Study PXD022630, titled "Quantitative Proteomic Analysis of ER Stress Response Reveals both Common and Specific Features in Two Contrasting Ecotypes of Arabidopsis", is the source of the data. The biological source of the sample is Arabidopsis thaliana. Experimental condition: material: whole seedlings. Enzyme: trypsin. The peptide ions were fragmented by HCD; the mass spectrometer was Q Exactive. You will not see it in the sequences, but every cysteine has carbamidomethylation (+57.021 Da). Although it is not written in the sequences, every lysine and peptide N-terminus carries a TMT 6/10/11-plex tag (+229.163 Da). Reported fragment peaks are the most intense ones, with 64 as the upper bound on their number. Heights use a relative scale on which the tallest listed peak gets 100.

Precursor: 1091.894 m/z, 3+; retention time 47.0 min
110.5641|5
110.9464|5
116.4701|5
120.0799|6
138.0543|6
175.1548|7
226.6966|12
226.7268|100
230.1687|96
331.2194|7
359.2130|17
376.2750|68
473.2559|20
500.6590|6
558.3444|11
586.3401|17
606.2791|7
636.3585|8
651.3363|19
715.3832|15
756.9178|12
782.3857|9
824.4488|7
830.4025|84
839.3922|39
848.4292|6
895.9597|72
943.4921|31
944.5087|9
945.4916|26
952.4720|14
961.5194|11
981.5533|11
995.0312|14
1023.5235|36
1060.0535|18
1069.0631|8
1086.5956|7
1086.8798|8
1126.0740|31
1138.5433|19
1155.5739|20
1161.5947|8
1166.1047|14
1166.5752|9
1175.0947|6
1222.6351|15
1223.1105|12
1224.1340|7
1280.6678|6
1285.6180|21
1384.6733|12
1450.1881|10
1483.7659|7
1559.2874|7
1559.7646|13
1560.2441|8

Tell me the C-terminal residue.
Lysine, symbol K.

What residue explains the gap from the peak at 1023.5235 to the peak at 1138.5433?
The gap equals 115.0198 and corresponds to aspartate (D), which has a residue mass of 115.0269.

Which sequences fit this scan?
ENIEDLPDKYDVVFDAIGMCDK [very likely]

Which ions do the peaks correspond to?
| m/z | ion |
|---|---|
| 376.2750 | y1 |
| 651.3363 | y3 |
| 782.3857 | y4 |
| 839.3922 | y5 |
| 952.4720 | y6 |
| 1023.5235 | y7 |
| 1138.5433 | y8 |
| 1285.6180 | y9 |
| 1384.6733 | y10 |
| 1483.7659 | y11 |
| 1060.0535 | y14++ |
| 1166.1047 | y16++ |
| 1222.6351 | y17++ |
| 359.2130 | b1 |
| 473.2559 | b2 |
| 586.3401 | b3 |
| 715.3832 | b4 |
| 830.4025 | b5 |
| 943.4921 | b6 |
| 1155.5739 | b8 |
| 756.9178 | b9++ |
| 895.9597 | b11++ |
| 945.4916 | b12++ |
| 995.0312 | b13++ |
| 1126.0740 | b15++ |
| 1161.5947 | b16++ |
| 331.2194 | a1 |
| 558.3444 | a3 |
| 636.3585 | internal DKY |
| 848.4292 | internal PDKYD |
| 120.0799 | imm F |
| 230.1687 | cleaved tag |
| 944.5087 | b6 isotope |

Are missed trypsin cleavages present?
n = 1; after K9.